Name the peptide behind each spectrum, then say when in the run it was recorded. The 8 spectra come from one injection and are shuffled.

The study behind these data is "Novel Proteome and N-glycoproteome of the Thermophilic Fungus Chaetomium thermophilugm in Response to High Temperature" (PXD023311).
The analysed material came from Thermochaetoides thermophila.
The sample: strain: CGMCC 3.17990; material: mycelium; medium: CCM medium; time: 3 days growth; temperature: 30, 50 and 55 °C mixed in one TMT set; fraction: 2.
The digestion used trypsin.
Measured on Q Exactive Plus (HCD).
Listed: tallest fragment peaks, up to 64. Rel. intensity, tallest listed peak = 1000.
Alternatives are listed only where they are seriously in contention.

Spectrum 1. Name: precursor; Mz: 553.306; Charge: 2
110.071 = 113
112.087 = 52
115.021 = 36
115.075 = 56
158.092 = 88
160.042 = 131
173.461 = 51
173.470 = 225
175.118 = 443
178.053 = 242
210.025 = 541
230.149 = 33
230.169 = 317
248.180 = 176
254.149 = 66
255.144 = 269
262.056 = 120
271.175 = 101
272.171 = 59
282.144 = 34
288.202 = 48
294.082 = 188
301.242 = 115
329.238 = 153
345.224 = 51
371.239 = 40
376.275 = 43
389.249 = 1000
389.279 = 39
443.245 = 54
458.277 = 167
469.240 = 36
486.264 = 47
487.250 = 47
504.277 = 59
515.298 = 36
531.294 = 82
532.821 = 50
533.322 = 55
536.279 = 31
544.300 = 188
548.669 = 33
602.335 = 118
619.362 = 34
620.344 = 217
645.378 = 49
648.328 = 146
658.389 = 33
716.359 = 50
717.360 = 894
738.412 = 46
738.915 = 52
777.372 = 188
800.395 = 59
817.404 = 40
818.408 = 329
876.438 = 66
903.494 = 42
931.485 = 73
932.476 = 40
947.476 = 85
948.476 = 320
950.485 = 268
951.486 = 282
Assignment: (+229.16)-VEGSN(+0.98)TIR (confidence 0.99)
Annotated peaks:
110.071 = 113 (n/a)
112.087 = 52 (immonium R-NH3)
115.021 = 36 (n/a)
115.075 = 56 (n/a)
158.092 = 88 (y1-NH3)
160.042 = 131 (n/a)
173.461 = 51 (n/a)
173.470 = 225 (n/a)
175.118 = 443 (y1)
178.053 = 242 (n/a)
210.025 = 541 (n/a)
230.149 = 33 (n/a)
230.169 = 317 (whole tag)
248.180 = 176 (n/a)
254.149 = 66 (n/a)
255.144 = 269 (n/a)
262.056 = 120 (n/a)
271.175 = 101 (y2-NH3)
272.171 = 59 (n/a)
282.144 = 34 (n/a)
288.202 = 48 (y2)
294.082 = 188 (n/a)
301.242 = 115 (a1)
329.238 = 153 (b1)
345.224 = 51 (n/a)
371.239 = 40 (y3-H2O)
376.275 = 43 (n/a)
389.249 = 1000 (y3)
389.279 = 39 (n/a)
443.245 = 54 (n/a)
458.277 = 167 (b2)
469.240 = 36 (n/a)
486.264 = 47 (y4-H2O)
487.250 = 47 (y4-NH3)
504.277 = 59 (y4)
515.298 = 36 (b3)
531.294 = 82 (n/a)
532.821 = 50 (n/a)
533.322 = 55 (n/a)
536.279 = 31 (n/a)
544.300 = 188 (parent-H2O^2+)
548.669 = 33 (n/a)
602.335 = 118 (b4)
619.362 = 34 (n/a)
620.344 = 217 (n/a)
645.378 = 49 (n/a)
648.328 = 146 (y6)
658.389 = 33 (n/a)
716.359 = 50 (n/a)
717.360 = 894 (b5)
738.412 = 46 (n/a)
738.915 = 52 (n/a)
777.372 = 188 (y7)
800.395 = 59 (b6-H2O)
817.404 = 40 (n/a)
818.408 = 329 (b6)
876.438 = 66 (n/a)
903.494 = 42 (a7)
931.485 = 73 (b7)
932.476 = 40 (n/a)
947.476 = 85 (n/a)
948.476 = 320 (n/a)
950.485 = 268 (n/a)
951.486 = 282 (n/a)
Eluted at 10.4 min

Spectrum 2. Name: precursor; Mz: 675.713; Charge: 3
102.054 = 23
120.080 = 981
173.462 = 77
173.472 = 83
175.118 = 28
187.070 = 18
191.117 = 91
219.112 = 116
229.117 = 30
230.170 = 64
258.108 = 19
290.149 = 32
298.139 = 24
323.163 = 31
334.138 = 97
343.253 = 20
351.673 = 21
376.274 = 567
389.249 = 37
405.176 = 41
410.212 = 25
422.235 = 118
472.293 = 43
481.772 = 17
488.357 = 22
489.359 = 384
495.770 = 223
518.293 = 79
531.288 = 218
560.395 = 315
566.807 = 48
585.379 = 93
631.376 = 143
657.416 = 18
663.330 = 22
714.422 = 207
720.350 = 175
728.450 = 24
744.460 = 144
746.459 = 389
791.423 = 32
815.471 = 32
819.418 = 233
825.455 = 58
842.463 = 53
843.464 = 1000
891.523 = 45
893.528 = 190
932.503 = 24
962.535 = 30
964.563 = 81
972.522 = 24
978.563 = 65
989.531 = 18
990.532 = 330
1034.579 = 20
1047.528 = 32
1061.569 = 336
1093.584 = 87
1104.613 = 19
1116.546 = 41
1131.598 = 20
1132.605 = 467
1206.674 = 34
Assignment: (+229.16)-IELEEFAAFAN(+0.98)ALK(+229.16) (confidence 0.95)
Annotated peaks:
102.054 = 23 (immonium E)
120.080 = 981 (immonium F)
173.462 = 77 (n/a)
173.472 = 83 (n/a)
175.118 = 28 (n/a)
187.070 = 18 (internal AN(+0.98))
191.117 = 91 (internal FA-CO)
219.112 = 116 (internal FA)
229.117 = 30 (n/a)
230.170 = 64 (whole tag)
258.108 = 19 (internal AN(+0.98)A)
290.149 = 32 (internal FAA)
298.139 = 24 (n/a)
323.163 = 31 (n/a)
334.138 = 97 (internal FAN(+0.98))
343.253 = 20 (b1)
351.673 = 21 (n/a)
376.274 = 567 (y1)
389.249 = 37 (n/a)
405.176 = 41 (internal AFAN(+0.98))
410.212 = 25 (n/a)
422.235 = 118 (n/a)
472.293 = 43 (b2)
481.772 = 17 (n/a)
488.357 = 22 (n/a)
489.359 = 384 (y2)
495.770 = 223 (n/a)
518.293 = 79 (n/a)
531.288 = 218 (n/a)
560.395 = 315 (y3)
566.807 = 48 (n/a)
585.379 = 93 (b3)
631.376 = 143 (n/a)
657.416 = 18 (y4-H2O)
663.330 = 22 (n/a)
714.422 = 207 (b4)
720.350 = 175 (n/a)
728.450 = 24 (n/a)
744.460 = 144 (n/a)
746.459 = 389 (y5)
791.423 = 32 (n/a)
815.471 = 32 (a5)
819.418 = 233 (n/a)
825.455 = 58 (b5-H2O)
842.463 = 53 (n/a)
843.464 = 1000 (b5)
891.523 = 45 (n/a)
893.528 = 190 (y6)
932.503 = 24 (n/a)
962.535 = 30 (a6)
964.563 = 81 (y7)
972.522 = 24 (b6-H2O)
978.563 = 65 (n/a)
989.531 = 18 (n/a)
990.532 = 330 (b6)
1034.579 = 20 (n/a)
1047.528 = 32 (n/a)
1061.569 = 336 (b7)
1093.584 = 87 (n/a)
1104.613 = 19 (a8)
1116.546 = 41 (n/a)
1131.598 = 20 (n/a)
1132.605 = 467 (b8)
1206.674 = 34 (n/a)
Eluted at 36.8 min

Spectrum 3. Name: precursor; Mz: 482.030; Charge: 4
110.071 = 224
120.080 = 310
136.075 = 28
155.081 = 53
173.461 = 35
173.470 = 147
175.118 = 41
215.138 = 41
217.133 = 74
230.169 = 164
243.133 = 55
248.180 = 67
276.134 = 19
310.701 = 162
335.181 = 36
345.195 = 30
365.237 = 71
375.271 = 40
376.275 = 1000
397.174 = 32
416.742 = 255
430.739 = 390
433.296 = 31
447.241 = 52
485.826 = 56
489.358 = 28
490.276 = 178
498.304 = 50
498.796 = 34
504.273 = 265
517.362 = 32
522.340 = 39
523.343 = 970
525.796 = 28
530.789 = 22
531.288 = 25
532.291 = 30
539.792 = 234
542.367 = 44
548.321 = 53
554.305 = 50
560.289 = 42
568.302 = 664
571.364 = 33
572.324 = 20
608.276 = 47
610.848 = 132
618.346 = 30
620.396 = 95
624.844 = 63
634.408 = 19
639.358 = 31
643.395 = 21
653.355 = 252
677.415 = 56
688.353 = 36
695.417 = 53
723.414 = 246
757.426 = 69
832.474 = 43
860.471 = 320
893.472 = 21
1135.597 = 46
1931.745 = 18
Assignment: LEVRPQHFAGLGPFK(+229.16) (confidence 0.99)
Annotated peaks:
110.071 = 224 (immonium H)
120.080 = 310 (immonium F)
136.075 = 28 (n/a)
155.081 = 53 (internal GP)
173.461 = 35 (n/a)
173.470 = 147 (n/a)
175.118 = 41 (n/a)
215.138 = 41 (a2)
217.133 = 74 (n/a)
230.169 = 164 (whole tag)
243.133 = 55 (b2)
248.180 = 67 (n/a)
276.134 = 19 (internal FAG)
310.701 = 162 (y3^2+)
335.181 = 36 (n/a)
345.195 = 30 (n/a)
365.237 = 71 (n/a)
375.271 = 40 (n/a)
376.275 = 1000 (y1)
397.174 = 32 (n/a)
416.742 = 255 (n/a)
430.739 = 390 (b7^2+)
433.296 = 31 (n/a)
447.241 = 52 (n/a)
485.826 = 56 (n/a)
489.358 = 28 (n/a)
490.276 = 178 (n/a)
498.304 = 50 (b4)
498.796 = 34 (n/a)
504.273 = 265 (b8^2+)
517.362 = 32 (n/a)
522.340 = 39 (n/a)
523.343 = 970 (y2)
525.796 = 28 (n/a)
530.789 = 22 (b9-H2O^2+)
531.288 = 25 (b9-H2O^2+ isotope)
532.291 = 30 (n/a)
539.792 = 234 (b9^2+)
542.367 = 44 (n/a)
548.321 = 53 (n/a)
554.305 = 50 (n/a)
560.289 = 42 (n/a)
568.302 = 664 (b10^2+)
571.364 = 33 (n/a)
572.324 = 20 (n/a)
608.276 = 47 (n/a)
610.848 = 132 (n/a)
618.346 = 30 (n/a)
620.396 = 95 (y3)
624.844 = 63 (b11^2+)
634.408 = 19 (n/a)
639.358 = 31 (n/a)
643.395 = 21 (n/a)
653.355 = 252 (b12^2+)
677.415 = 56 (y4)
688.353 = 36 (n/a)
695.417 = 53 (a6)
723.414 = 246 (b6)
757.426 = 69 (n/a)
832.474 = 43 (a7)
860.471 = 320 (b7)
893.472 = 21 (n/a)
1135.597 = 46 (b10)
1931.745 = 18 (n/a)
Eluted at 20.5 min

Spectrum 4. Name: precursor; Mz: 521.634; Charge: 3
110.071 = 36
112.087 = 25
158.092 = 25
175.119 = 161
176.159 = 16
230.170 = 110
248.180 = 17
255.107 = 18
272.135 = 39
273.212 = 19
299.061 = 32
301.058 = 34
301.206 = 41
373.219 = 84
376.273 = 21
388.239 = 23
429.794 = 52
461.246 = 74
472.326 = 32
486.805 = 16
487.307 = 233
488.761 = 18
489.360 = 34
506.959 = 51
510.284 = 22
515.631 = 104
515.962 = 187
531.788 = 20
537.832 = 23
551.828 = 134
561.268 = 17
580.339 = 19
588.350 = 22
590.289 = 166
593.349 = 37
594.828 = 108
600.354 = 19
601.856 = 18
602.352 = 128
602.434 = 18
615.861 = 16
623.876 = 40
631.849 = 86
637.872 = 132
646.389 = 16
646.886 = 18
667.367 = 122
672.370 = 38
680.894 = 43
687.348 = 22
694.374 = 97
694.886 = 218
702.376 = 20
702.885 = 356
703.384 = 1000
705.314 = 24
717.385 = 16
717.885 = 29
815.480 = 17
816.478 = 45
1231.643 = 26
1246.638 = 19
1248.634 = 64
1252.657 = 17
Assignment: (+229.16)-ASLK(+229.16)DETANR (confidence 0.99)
Annotated peaks:
110.071 = 36 (n/a)
112.087 = 25 (immonium R-NH3)
158.092 = 25 (y1-NH3)
175.119 = 161 (y1)
176.159 = 16 (n/a)
230.170 = 110 (whole tag)
248.180 = 17 (n/a)
255.107 = 18 (n/a)
272.135 = 39 (y2-NH3)
273.212 = 19 (a1)
299.061 = 32 (n/a)
301.058 = 34 (n/a)
301.206 = 41 (b1)
373.219 = 84 (n/a)
376.273 = 21 (n/a)
388.239 = 23 (b2)
429.794 = 52 (b4^2+)
461.246 = 74 (y4)
472.326 = 32 (n/a)
486.805 = 16 (n/a)
487.307 = 233 (b5^2+)
488.761 = 18 (n/a)
489.360 = 34 (n/a)
506.959 = 51 (n/a)
510.284 = 22 (n/a)
515.631 = 104 (parent-H2O^3+)
515.962 = 187 (parent-NH3^3+)
531.788 = 20 (y7^2+)
537.832 = 23 (n/a)
551.828 = 134 (b6^2+)
561.268 = 17 (n/a)
580.339 = 19 (n/a)
588.350 = 22 (n/a)
590.289 = 166 (y5)
593.349 = 37 (b7-H2O^2+)
594.828 = 108 (n/a)
600.354 = 19 (n/a)
601.856 = 18 (n/a)
602.352 = 128 (b7^2+)
602.434 = 18 (n/a)
615.861 = 16 (n/a)
623.876 = 40 (n/a)
631.849 = 86 (y9^2+)
637.872 = 132 (b8^2+)
646.389 = 16 (n/a)
646.886 = 18 (n/a)
667.367 = 122 (n/a)
672.370 = 38 (n/a)
680.894 = 43 (n/a)
687.348 = 22 (n/a)
694.374 = 97 (n/a)
694.886 = 218 (b9^2+)
702.376 = 20 (n/a)
702.885 = 356 (n/a)
703.384 = 1000 (internal K(+229.16)DET)
705.314 = 24 (y6)
717.385 = 16 (n/a)
717.885 = 29 (n/a)
815.480 = 17 (n/a)
816.478 = 45 (n/a)
1231.643 = 26 (n/a)
1246.638 = 19 (n/a)
1248.634 = 64 (n/a)
1252.657 = 17 (n/a)
Eluted at 10.5 min

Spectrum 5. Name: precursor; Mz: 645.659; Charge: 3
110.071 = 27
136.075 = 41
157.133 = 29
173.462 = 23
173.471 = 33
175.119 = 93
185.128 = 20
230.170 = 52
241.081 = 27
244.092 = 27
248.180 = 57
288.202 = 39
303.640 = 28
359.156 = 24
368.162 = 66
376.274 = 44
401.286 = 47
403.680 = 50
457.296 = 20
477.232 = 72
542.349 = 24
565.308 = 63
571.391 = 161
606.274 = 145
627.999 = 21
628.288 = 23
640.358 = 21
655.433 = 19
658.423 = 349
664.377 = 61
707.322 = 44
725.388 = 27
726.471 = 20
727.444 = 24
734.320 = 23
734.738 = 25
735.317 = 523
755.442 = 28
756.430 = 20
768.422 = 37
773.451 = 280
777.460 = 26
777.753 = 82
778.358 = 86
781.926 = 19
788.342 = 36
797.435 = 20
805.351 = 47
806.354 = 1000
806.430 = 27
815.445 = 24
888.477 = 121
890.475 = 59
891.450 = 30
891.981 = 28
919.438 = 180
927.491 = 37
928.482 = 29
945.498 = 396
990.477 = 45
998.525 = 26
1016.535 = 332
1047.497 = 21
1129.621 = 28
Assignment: (+229.16)-SC(+57.02)EEAIAGDN(+0.98)SGLLLR (confidence 0.99)
Annotated peaks:
110.071 = 27 (n/a)
136.075 = 41 (n/a)
157.133 = 29 (internal AI-CO)
173.462 = 23 (n/a)
173.471 = 33 (n/a)
175.119 = 93 (y1)
185.128 = 20 (internal AI)
230.170 = 52 (whole tag)
241.081 = 27 (n/a)
244.092 = 27 (internal AGD)
248.180 = 57 (n/a)
288.202 = 39 (y2)
303.640 = 28 (n/a)
359.156 = 24 (n/a)
368.162 = 66 (n/a)
376.274 = 44 (n/a)
401.286 = 47 (y3)
403.680 = 50 (n/a)
457.296 = 20 (n/a)
477.232 = 72 (b2)
542.349 = 24 (n/a)
565.308 = 63 (y11^2+)
571.391 = 161 (y5)
606.274 = 145 (b3)
627.999 = 21 (n/a)
628.288 = 23 (n/a)
640.358 = 21 (n/a)
655.433 = 19 (n/a)
658.423 = 349 (y6)
664.377 = 61 (n/a)
707.322 = 44 (a4)
725.388 = 27 (n/a)
726.471 = 20 (n/a)
727.444 = 24 (n/a)
734.320 = 23 (n/a)
734.738 = 25 (n/a)
735.317 = 523 (b4)
755.442 = 28 (y7-H2O)
756.430 = 20 (y7-NH3)
768.422 = 37 (n/a)
773.451 = 280 (y7)
777.460 = 26 (n/a)
777.753 = 82 (n/a)
778.358 = 86 (a5)
781.926 = 19 (n/a)
788.342 = 36 (b5-H2O)
797.435 = 20 (n/a)
805.351 = 47 (n/a)
806.354 = 1000 (b5)
806.430 = 27 (n/a)
815.445 = 24 (n/a)
888.477 = 121 (y8)
890.475 = 59 (n/a)
891.450 = 30 (n/a)
891.981 = 28 (n/a)
919.438 = 180 (b6)
927.491 = 37 (y9-H2O)
928.482 = 29 (n/a)
945.498 = 396 (y9)
990.477 = 45 (b7)
998.525 = 26 (y10-H2O)
1016.535 = 332 (y10)
1047.497 = 21 (b8)
1129.621 = 28 (y11)
Eluted at 23.3 min

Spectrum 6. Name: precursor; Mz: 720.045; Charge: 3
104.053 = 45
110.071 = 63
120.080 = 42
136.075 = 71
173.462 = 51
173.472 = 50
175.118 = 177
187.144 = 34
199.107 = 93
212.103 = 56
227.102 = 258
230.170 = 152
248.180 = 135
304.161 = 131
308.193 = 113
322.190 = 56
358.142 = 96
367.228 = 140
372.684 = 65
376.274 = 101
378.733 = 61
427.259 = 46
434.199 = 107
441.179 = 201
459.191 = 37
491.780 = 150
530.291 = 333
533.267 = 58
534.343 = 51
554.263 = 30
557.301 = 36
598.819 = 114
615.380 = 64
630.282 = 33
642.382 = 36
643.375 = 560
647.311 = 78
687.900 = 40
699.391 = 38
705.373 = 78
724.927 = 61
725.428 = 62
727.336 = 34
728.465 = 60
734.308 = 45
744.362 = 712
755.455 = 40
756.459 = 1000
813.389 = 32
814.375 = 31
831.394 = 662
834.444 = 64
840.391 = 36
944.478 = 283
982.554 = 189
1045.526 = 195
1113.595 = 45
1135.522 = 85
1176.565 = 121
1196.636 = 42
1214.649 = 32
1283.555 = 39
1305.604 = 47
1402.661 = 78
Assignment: (+229.16)-HYILPEMTLSPNVGSDR (confidence 0.99)
Annotated peaks:
104.053 = 45 (immonium M)
110.071 = 63 (immonium H)
120.080 = 42 (n/a)
136.075 = 71 (immonium Y)
173.462 = 51 (n/a)
173.472 = 50 (n/a)
175.118 = 177 (y1)
187.144 = 34 (n/a)
199.107 = 93 (internal PE-CO)
212.103 = 56 (internal PN)
227.102 = 258 (internal PE)
230.170 = 152 (whole tag)
248.180 = 135 (n/a)
304.161 = 131 (n/a)
308.193 = 113 (n/a)
322.190 = 56 (b3^2+)
358.142 = 96 (internal PEM)
367.228 = 140 (b1)
372.684 = 65 (y7^2+)
376.274 = 101 (n/a)
378.733 = 61 (b4^2+)
427.259 = 46 (b5^2+)
434.199 = 107 (y4)
441.179 = 201 (n/a)
459.191 = 37 (internal PEMT)
491.780 = 150 (b6^2+)
530.291 = 333 (b2)
533.267 = 58 (y5)
534.343 = 51 (n/a)
554.263 = 30 (n/a)
557.301 = 36 (b7^2+)
598.819 = 114 (b8-H2O^2+)
615.380 = 64 (a3)
630.282 = 33 (y6-NH3)
642.382 = 36 (n/a)
643.375 = 560 (b3)
647.311 = 78 (y6)
687.900 = 40 (n/a)
699.391 = 38 (n/a)
705.373 = 78 (n/a)
724.927 = 61 (n/a)
725.428 = 62 (n/a)
727.336 = 34 (y7-NH3)
728.465 = 60 (a4)
734.308 = 45 (n/a)
744.362 = 712 (y7)
755.455 = 40 (n/a)
756.459 = 1000 (b4)
813.389 = 32 (y8-H2O)
814.375 = 31 (n/a)
831.394 = 662 (y8)
834.444 = 64 (n/a)
840.391 = 36 (n/a)
944.478 = 283 (y9)
982.554 = 189 (b6)
1045.526 = 195 (y10)
1113.595 = 45 (b7)
1135.522 = 85 (n/a)
1176.565 = 121 (y11)
1196.636 = 42 (b8-H2O)
1214.649 = 32 (b8)
1283.555 = 39 (n/a)
1305.604 = 47 (y12)
1402.661 = 78 (y13)
Eluted at 24.8 min

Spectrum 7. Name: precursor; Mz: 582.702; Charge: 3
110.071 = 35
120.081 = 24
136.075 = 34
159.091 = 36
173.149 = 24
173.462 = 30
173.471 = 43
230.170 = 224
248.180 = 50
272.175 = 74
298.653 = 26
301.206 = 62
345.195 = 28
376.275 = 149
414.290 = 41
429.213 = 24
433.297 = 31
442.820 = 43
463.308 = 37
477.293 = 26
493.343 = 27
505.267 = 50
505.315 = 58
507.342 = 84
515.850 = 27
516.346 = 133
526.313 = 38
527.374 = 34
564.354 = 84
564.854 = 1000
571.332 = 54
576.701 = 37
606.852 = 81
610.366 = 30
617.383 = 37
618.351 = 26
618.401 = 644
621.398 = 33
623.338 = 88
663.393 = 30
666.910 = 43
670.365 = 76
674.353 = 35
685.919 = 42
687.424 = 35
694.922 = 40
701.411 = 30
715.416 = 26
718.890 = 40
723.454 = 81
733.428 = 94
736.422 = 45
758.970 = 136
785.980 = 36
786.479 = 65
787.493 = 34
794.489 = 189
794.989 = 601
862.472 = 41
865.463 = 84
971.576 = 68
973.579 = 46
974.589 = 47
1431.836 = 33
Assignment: (+229.16)-ALLK(+229.16)EN(+0.98)LEK(+229.16) (confidence 0.99)
Annotated peaks:
110.071 = 35 (n/a)
120.081 = 24 (n/a)
136.075 = 34 (n/a)
159.091 = 36 (n/a)
173.149 = 24 (n/a)
173.462 = 30 (n/a)
173.471 = 43 (n/a)
230.170 = 224 (whole tag)
248.180 = 50 (n/a)
272.175 = 74 (n/a)
298.653 = 26 (n/a)
301.206 = 62 (b1)
345.195 = 28 (n/a)
376.275 = 149 (y1)
414.290 = 41 (b2)
429.213 = 24 (n/a)
433.297 = 31 (n/a)
442.820 = 43 (b4^2+)
463.308 = 37 (n/a)
477.293 = 26 (n/a)
493.343 = 27 (n/a)
505.267 = 50 (n/a)
505.315 = 58 (y2)
507.342 = 84 (b5^2+)
515.850 = 27 (n/a)
516.346 = 133 (n/a)
526.313 = 38 (n/a)
527.374 = 34 (b3)
564.354 = 84 (n/a)
564.854 = 1000 (b6^2+)
571.332 = 54 (n/a)
576.701 = 37 (parent-H2O^3+)
606.852 = 81 (n/a)
610.366 = 30 (y6^2+)
617.383 = 37 (n/a)
618.351 = 26 (n/a)
618.401 = 644 (y3)
621.398 = 33 (b7^2+)
623.338 = 88 (n/a)
663.393 = 30 (n/a)
666.910 = 43 (y7^2+)
670.365 = 76 (n/a)
674.353 = 35 (n/a)
685.919 = 42 (b8^2+)
687.424 = 35 (n/a)
694.922 = 40 (n/a)
701.411 = 30 (n/a)
715.416 = 26 (y4-H2O)
718.890 = 40 (n/a)
723.454 = 81 (y8^2+)
733.428 = 94 (y4)
736.422 = 45 (n/a)
758.970 = 136 (n/a)
785.980 = 36 (n/a)
786.479 = 65 (n/a)
787.493 = 34 (n/a)
794.489 = 189 (n/a)
794.989 = 601 (n/a)
862.472 = 41 (y5)
865.463 = 84 (n/a)
971.576 = 68 (n/a)
973.579 = 46 (n/a)
974.589 = 47 (n/a)
1431.836 = 33 (n/a)
Eluted at 20.4 min

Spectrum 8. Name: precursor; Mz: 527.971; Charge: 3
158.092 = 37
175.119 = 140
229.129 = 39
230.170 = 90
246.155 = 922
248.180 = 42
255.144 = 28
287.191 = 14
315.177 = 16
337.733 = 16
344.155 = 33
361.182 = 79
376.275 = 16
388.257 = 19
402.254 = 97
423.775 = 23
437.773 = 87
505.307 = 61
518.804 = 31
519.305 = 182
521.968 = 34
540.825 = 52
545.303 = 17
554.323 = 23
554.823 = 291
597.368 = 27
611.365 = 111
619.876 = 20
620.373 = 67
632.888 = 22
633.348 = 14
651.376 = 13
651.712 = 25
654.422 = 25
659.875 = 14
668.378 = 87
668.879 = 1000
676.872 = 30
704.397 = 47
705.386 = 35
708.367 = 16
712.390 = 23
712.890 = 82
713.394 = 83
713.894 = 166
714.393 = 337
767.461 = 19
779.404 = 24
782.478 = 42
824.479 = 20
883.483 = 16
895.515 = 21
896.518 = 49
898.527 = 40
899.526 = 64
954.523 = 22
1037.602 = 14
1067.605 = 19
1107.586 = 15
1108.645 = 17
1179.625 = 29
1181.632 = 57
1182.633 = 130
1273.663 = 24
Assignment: (+229.16)-SK(+229.16)EAYAIN(+0.98)AR (confidence 0.99)
Annotated peaks:
158.092 = 37 (y1-NH3)
175.119 = 140 (y1)
229.129 = 39 (y2-NH3)
230.170 = 90 (whole tag)
246.155 = 922 (y2)
248.180 = 42 (n/a)
255.144 = 28 (n/a)
287.191 = 14 (n/a)
315.177 = 16 (n/a)
337.733 = 16 (b2^2+)
344.155 = 33 (y3-NH3)
361.182 = 79 (y3)
376.275 = 16 (n/a)
388.257 = 19 (n/a)
402.254 = 97 (b3^2+)
423.775 = 23 (n/a)
437.773 = 87 (b4^2+)
505.307 = 61 (n/a)
518.804 = 31 (n/a)
519.305 = 182 (b5^2+)
521.968 = 34 (parent-H2O^3+)
540.825 = 52 (n/a)
545.303 = 17 (y5)
554.323 = 23 (n/a)
554.823 = 291 (b6^2+)
597.368 = 27 (n/a)
611.365 = 111 (b7^2+)
619.876 = 20 (n/a)
620.373 = 67 (n/a)
632.888 = 22 (n/a)
633.348 = 14 (n/a)
651.376 = 13 (n/a)
651.712 = 25 (n/a)
654.422 = 25 (n/a)
659.875 = 14 (b8-H2O^2+)
668.378 = 87 (n/a)
668.879 = 1000 (b8^2+)
676.872 = 30 (n/a)
704.397 = 47 (b9^2+)
705.386 = 35 (n/a)
708.367 = 16 (y6)
712.390 = 23 (n/a)
712.890 = 82 (n/a)
713.394 = 83 (n/a)
713.894 = 166 (n/a)
714.393 = 337 (n/a)
767.461 = 19 (n/a)
779.404 = 24 (y7)
782.478 = 42 (n/a)
824.479 = 20 (n/a)
883.483 = 16 (n/a)
895.515 = 21 (n/a)
896.518 = 49 (n/a)
898.527 = 40 (n/a)
899.526 = 64 (n/a)
954.523 = 22 (n/a)
1037.602 = 14 (b5)
1067.605 = 19 (n/a)
1107.586 = 15 (n/a)
1108.645 = 17 (b6)
1179.625 = 29 (n/a)
1181.632 = 57 (n/a)
1182.633 = 130 (n/a)
1273.663 = 24 (n/a)
Eluted at 12.2 min